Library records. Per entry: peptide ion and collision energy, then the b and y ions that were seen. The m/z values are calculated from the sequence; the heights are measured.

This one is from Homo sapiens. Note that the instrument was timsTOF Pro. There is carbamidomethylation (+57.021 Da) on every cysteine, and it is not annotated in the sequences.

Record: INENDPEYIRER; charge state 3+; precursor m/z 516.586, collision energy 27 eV
MZ=304.162; rel_int=28; label=y2 / MZ=368.709; rel_int=35; label=y5++ / MZ=433.230; rel_int=31; label=y6++ / MZ=481.756; rel_int=100; label=y7++ / MZ=539.270; rel_int=26; label=y8++ / MZ=586.247; rel_int=15; label=b5 / MZ=596.291; rel_int=46; label=y9++ / MZ=660.813; rel_int=26; label=y10++ / MZ=717.834; rel_int=62; label=y11++ / MZ=865.453; rel_int=28; label=y6 /
MZ=962.505; rel_int=16; label=y7

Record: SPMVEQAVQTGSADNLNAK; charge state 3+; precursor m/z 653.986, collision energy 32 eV
MZ=316.133; rel_int=86; label=b3 / MZ=332.193; rel_int=72; label=y3 / MZ=415.201; rel_int=100; label=b4 / MZ=445.277; rel_int=50; label=y4 / MZ=544.244; rel_int=20; label=b5 / MZ=559.320; rel_int=83; label=y5 / MZ=559.775; rel_int=61; label=y11++ / MZ=672.302; rel_int=45; label=b6 / MZ=674.347; rel_int=47; label=y6 / MZ=743.339; rel_int=99; label=b7 /
MZ=745.384; rel_int=69; label=y7 / MZ=832.416; rel_int=50; label=y8 / MZ=842.408; rel_int=60; label=b8 / MZ=889.437; rel_int=76; label=y9 / MZ=970.466; rel_int=52; label=b9 / MZ=990.485; rel_int=65; label=y10 / MZ=1118.544; rel_int=58; label=y11

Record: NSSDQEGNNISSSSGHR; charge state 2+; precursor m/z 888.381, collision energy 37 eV
MZ=312.178; rel_int=96; label=y2 / MZ=630.295; rel_int=67; label=y6 / MZ=717.327; rel_int=95; label=y7 / MZ=944.454; rel_int=100; label=y9 / MZ=1115.519; rel_int=92; label=y11

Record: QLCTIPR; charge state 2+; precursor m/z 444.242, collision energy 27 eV
MZ=242.150; rel_int=66; label=b2 / MZ=272.172; rel_int=61; label=y2 / MZ=385.256; rel_int=25; label=y3 / MZ=402.181; rel_int=41; label=b3 / MZ=486.303; rel_int=31; label=y4 / MZ=646.334; rel_int=100; label=y5 / MZ=759.418; rel_int=55; label=y6